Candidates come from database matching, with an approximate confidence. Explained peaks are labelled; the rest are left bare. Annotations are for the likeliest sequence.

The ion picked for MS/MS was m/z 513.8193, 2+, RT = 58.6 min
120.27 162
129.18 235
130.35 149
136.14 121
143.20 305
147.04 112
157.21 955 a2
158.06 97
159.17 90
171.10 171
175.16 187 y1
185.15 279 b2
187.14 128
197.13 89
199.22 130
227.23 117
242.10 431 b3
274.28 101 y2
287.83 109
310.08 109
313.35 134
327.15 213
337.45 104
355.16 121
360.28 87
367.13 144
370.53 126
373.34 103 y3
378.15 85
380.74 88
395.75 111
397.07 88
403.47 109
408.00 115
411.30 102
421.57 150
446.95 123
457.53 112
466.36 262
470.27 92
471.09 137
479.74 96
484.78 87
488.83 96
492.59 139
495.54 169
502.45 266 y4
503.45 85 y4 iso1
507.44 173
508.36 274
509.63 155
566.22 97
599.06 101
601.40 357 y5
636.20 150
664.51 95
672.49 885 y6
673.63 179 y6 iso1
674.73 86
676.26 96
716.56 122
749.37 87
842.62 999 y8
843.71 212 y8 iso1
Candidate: ALGIAVEVVR - 99%
Mods: none; Formula: C46H83N13O13; Intensity explained: 43%; Bonds covered: 8 of 9; Protein: histidine kinase (Mchl_0606, B7L1Y4); Species: Methylorubrum extorquens; Stretches of unproven order: A1-L2

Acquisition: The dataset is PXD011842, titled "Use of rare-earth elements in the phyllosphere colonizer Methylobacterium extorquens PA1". Origin (species): Methylorubrum extorquens PA1. Experimental condition: strain: PA1; material: bacterial cells; setting: in planta (Arabidopsis thaliana phyllosphere). Digestion of the proteins employed trypsin. The peptide ions were fragmented by HCD; the mass spectrometer was Orbitrap Fusion. Low-resolution MS/MS; allow 0.5 m/z on fragment masses.